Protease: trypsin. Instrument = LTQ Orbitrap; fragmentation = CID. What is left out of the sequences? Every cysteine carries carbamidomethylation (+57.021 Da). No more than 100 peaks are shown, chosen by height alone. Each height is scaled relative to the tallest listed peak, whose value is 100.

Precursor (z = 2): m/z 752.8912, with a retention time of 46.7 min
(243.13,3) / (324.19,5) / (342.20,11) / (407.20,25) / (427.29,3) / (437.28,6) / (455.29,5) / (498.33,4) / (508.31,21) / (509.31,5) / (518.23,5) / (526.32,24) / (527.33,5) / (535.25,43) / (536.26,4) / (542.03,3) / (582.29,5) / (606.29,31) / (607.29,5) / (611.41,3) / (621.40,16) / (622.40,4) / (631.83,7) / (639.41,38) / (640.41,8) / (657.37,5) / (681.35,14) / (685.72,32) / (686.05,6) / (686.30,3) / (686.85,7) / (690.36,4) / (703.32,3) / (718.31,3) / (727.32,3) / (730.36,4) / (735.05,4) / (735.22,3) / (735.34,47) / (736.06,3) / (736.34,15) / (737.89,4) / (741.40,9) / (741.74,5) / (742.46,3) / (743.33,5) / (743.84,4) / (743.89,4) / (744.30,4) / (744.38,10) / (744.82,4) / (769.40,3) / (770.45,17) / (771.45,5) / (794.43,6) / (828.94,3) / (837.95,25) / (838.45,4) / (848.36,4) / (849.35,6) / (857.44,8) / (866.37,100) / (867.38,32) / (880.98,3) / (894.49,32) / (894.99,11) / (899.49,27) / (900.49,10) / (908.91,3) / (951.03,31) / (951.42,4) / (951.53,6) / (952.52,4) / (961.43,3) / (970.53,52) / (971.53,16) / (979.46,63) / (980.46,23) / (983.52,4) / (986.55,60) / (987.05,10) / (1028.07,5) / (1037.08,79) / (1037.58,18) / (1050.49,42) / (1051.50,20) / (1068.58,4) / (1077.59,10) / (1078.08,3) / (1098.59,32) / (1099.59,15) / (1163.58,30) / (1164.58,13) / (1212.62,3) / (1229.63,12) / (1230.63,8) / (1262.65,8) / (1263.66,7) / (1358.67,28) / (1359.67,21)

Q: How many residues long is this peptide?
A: It has 13 residues.

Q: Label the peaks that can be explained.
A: b2 (243.13), b3-H2O (324.19), b3 (342.20), y3 (407.20), a4 (427.29), b4-H2O (437.28), b4 (455.29), a5 (498.33), b5-H2O (508.31), b5-H2O M+1 (509.31), y4-NH3 (518.23), b5 (526.32), b5 M+1 (527.33), y4 (535.25), y4 M+1 (536.26), y10 2+ (582.29), y5 (606.29), y5 M+1 (607.29), a6 (611.41), b6-H2O (621.40), b6-H2O M+1 (622.40), y11 2+ (631.83), b6 (639.41), b6 M+1 (640.41), y6-NH3 (718.31), y6 (735.34), y6 M+1 (736.34), a7 (742.46), parent-H2O 2+ (743.89), parent-NH3 2+ (744.38), b7 (770.45), b7 M+1 (771.45), y7-H2O (848.36), y7-NH3 (849.35), y7 (866.37), y7 M+1 (867.38), b8 (899.49), b8 M+1 (900.49), b9-H2O (952.52), b9 (970.53), b9 M+1 (971.53), y8 (979.46), y8 M+1 (980.46), y9 (1050.49), y9 M+1 (1051.50), b10 (1098.59), b10 M+1 (1099.59), y10 (1163.58), y10 M+1 (1164.58), b11 (1229.63), b11 M+1 (1230.63), y11 (1262.65), y11 M+1 (1263.66), b12 (1358.67), b12 M+1 (1359.67)

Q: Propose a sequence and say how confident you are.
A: ELVLAIMEAQMEK
Probability: 0.99
Not ruled out: none found

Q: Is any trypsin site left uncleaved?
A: No.

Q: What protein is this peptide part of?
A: Transcription termination factor Rho (rho, Q9AGF7), residues 50 to 62 (shared; other genes: 2).

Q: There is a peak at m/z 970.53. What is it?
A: The peak at m/z 970.53 comes from b9, that is, the first 9 residues (ELVLAIMEA), charge 1+.